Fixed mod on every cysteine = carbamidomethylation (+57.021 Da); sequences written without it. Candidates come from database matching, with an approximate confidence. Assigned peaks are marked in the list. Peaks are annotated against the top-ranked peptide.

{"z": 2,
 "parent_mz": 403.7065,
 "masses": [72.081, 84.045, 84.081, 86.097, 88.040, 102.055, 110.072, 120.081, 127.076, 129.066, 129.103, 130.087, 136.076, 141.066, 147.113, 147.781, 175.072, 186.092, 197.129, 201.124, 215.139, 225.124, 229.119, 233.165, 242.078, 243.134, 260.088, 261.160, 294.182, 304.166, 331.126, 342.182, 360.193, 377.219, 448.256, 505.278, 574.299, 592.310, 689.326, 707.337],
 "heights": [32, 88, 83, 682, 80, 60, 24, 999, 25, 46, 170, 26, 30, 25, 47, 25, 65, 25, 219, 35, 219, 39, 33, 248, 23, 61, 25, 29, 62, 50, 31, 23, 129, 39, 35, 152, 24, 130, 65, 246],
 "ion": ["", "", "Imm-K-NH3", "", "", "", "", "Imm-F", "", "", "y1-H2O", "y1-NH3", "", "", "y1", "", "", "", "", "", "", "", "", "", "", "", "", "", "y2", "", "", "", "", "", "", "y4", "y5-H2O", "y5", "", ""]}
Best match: (ac)-TASNPFK
Certainty: 99%
Molecular formula: C36H55N9O12; Monoisotopic mass: 805.3970 Da; Matched intensity: 38%; Bond coverage: 4 of 6

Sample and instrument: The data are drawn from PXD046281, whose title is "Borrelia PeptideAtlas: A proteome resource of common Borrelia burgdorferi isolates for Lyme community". Organism: Borreliella burgdorferi. Conditions of this sample: run type: fraction series; strain: B31-5A4; extract: total proteome, high pH reversed-phase fractionation; fraction: fraction 4.